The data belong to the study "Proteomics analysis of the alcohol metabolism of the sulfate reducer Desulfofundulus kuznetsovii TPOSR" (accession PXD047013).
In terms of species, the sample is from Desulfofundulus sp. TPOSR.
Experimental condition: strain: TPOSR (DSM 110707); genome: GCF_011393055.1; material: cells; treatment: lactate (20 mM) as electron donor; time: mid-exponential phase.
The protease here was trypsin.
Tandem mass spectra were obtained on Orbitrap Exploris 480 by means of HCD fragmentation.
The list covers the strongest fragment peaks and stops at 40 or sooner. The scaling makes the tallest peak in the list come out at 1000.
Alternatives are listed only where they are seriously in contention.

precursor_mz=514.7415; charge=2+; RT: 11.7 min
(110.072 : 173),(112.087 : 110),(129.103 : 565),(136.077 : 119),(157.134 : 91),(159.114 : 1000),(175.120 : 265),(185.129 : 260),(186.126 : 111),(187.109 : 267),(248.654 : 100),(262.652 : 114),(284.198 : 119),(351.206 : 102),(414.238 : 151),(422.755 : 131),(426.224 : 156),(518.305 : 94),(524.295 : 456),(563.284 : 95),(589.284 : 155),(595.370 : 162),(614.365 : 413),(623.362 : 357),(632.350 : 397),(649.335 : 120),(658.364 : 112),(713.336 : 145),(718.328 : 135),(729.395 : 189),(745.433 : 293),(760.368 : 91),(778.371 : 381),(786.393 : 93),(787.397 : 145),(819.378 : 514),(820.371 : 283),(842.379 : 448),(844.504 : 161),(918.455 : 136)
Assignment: SVETNM[Oxidation]GFK
Assignment confidence: 90%
Close rivals: -
Molecular formula: C43H69N11O16S
Share of listed intensity explained: 33%
Bonds covered: 3 of 8
Protein match: Transcriptional attenuator, LytR family (SAMN02745219_02173, A0A1M6I0U6)
Neutral mass: 1027.468 Da
Order not fixed by the main ion series: S1-V2, T4-M6, G7-K9
Assignments:
y3	351.206
y6	713.336
y7	842.379
b2	187.109
y1-H2O	129.103
y6-CH4SO	649.335
y7-CH4SO	778.371
a2	159.114
Probably mixed in: ARAPQVVTEYHNR (3+, m/z 514.27): y1 175.120, y3 426.224, b5 524.295, y4 589.284, b6 623.362, y5 718.328, y6 819.378